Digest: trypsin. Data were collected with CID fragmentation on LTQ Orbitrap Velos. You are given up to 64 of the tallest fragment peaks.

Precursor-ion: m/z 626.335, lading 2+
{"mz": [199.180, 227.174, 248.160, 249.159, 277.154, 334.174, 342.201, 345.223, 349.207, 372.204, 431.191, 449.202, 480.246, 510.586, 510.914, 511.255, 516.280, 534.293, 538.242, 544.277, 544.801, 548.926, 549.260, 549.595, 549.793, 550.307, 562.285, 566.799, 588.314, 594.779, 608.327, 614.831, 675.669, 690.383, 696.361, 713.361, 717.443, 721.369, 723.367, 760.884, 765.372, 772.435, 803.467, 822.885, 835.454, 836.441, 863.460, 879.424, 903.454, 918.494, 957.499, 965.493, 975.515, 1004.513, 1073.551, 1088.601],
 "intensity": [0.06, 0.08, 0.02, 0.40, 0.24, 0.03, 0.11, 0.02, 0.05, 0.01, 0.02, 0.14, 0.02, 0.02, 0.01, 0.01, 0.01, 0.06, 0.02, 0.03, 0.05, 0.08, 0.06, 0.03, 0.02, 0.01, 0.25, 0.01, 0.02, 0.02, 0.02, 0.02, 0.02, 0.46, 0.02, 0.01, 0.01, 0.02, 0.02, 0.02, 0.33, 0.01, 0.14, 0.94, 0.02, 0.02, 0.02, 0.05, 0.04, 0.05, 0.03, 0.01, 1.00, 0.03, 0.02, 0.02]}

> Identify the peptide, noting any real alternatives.
YLGDLPLMTTK 99%

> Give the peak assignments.
975.515 = y(9)+; 690.383 = y(6)+; 249.159 = a(2)+; 562.285 = b(5)+; 277.154 = b(2)+; 449.202 = b(4)+; 803.467 = y(7)+; 534.293 = a(5)+; 349.207 = y(3)+; 918.494 = y(8)+; 544.801 = y(10)++; 903.454 = b(8)+; 544.277 = b(5)-H2O+; 334.174 = b(3)+; 957.499 = y(9)-H2O+; 1004.513 = b(9)+; 480.246 = y(4)+; 1088.601 = y(10)+; 431.191 = b(4)-H2O+; 248.160 = y(2)+

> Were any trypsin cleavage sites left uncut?
None.

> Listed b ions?
b2, b3, b4, b5, b8 and b9.

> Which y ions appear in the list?
y2, y3, y4, y6, y7, y8, y9 and y10.

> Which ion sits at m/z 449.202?
At m/z 449.202: b(4)+, corresponding to the first 4 residues (YLGD), charge 1+.